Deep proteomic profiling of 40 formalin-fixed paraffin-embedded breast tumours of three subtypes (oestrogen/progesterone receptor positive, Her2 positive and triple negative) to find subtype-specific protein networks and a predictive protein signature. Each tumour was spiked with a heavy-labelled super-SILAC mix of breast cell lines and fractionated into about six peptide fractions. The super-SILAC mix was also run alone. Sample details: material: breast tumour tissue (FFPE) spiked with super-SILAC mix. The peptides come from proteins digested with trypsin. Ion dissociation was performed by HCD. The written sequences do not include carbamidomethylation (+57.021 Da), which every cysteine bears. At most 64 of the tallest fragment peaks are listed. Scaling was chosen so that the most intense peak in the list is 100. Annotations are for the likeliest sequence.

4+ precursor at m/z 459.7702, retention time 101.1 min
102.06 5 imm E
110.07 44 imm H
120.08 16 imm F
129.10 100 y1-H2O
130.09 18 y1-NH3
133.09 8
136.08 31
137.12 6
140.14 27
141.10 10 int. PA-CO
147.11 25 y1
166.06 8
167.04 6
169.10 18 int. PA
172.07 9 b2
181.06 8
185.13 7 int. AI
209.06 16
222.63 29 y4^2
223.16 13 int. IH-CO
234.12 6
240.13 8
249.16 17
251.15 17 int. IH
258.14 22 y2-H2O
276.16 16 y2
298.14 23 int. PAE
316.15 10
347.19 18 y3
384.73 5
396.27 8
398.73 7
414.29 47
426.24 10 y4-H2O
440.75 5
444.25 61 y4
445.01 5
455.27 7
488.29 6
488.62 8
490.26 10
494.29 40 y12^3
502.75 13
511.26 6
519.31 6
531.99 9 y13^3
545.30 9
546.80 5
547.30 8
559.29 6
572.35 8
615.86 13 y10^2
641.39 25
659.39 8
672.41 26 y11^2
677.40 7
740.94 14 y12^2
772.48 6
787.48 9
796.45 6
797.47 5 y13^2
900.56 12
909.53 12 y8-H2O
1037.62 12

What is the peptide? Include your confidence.
NGAIHIFREIIKPAEK
Match confidence: 99%

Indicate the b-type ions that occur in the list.
b2.

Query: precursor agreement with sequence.
A theoretical m/z of 459.7677 puts the error at +5.4 ppm.

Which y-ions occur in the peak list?
y1, y2, y3, y4, y10, y11, y12 and y13.

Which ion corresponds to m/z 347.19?
mz=347.19; ion=y3; description=the last 3 residues (AEK), charge 1+